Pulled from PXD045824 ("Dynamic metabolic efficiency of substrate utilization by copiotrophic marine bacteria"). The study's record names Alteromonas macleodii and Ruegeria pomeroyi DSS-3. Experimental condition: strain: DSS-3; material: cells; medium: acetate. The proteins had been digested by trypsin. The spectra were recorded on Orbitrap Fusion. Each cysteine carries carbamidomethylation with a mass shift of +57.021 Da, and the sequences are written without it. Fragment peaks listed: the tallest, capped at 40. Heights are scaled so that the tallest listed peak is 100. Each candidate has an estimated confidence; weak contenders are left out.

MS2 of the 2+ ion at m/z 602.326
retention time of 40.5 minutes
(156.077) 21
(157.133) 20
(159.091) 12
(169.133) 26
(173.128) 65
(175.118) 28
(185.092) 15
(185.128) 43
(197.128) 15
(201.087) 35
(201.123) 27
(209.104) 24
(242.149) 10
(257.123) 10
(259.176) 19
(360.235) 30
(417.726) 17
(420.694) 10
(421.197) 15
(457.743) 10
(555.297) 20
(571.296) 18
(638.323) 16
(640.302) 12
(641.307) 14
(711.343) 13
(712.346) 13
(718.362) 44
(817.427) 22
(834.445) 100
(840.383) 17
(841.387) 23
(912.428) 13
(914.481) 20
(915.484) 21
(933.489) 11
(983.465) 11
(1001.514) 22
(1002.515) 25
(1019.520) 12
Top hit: LAGQPVYDGKR
Certainty: very strong, 99%
Modifications: none; Formula: C53H86N16O16; Monoisotopic mass: 1202.6408 Da; Share of listed intensity explained: 37%; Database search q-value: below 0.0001; Organism: Ruegeria pomeroyi; Order not shown by the fragments: L1-A2, P5-V6, Y7-D8, G9-K10
Identified fragments:
a2: 157.133
y1: 175.118
b2: 185.128
b3: 242.149
internal AGQ: 257.123
y3: 360.235
y7^2: 417.726
y5: 638.323
y7: 834.445
y9-H2O: 1001.514
y9-H2O+i: 1002.515
y9: 1019.520
Apparently also in the isolation window: TVSPVYTAHAR, 2+, precursor 601.32. Ions: b2 201.123, y5 555.297, y6 718.362, y7 817.427, y8 914.481